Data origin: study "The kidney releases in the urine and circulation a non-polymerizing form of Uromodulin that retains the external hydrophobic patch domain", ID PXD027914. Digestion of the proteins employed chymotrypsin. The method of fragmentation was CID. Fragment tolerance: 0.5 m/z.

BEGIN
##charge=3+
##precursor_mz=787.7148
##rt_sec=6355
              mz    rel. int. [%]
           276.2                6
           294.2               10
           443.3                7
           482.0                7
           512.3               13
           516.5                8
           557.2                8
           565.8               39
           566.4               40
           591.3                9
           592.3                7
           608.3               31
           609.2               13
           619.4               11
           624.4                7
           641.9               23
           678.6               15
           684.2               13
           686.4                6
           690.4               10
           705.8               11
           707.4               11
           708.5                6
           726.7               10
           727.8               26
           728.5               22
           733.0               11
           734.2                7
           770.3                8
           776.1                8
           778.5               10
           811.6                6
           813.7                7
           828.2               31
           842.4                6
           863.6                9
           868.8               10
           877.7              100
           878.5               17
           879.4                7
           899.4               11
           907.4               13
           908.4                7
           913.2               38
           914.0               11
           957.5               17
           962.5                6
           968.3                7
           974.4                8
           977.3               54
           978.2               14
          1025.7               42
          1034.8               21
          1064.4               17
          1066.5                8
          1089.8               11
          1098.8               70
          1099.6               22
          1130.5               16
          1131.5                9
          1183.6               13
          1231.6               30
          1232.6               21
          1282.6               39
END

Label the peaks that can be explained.
ion	m/z
y_2+	294.2
y_5+	608.3
y_6+	707.4
y_7+	778.5
y_8+	907.4
y_11+	1231.6
b_8+	962.5
b_8++	482.0
b_10+	1130.5
b_10++	565.8
b_12++	678.6
b_13++	727.8
b_15++	828.2
b_16++	877.7
b_17++	913.2
b_18++	977.3
b_19++	1034.8
b_20++	1098.8
y_2-H2O+	276.2
y_5-NH3+	591.3
y_6-NH3+	690.4
b_19-H2O++	1025.7
b_20-H2O++	1089.8
y_5+ 13C	609.2
y_6+ 13C	708.5
y_8+ 13C	908.4
y_11+ 13C	1232.6

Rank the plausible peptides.
VQAQHPDWPAPQVEAVAQDQF
How sure: near certain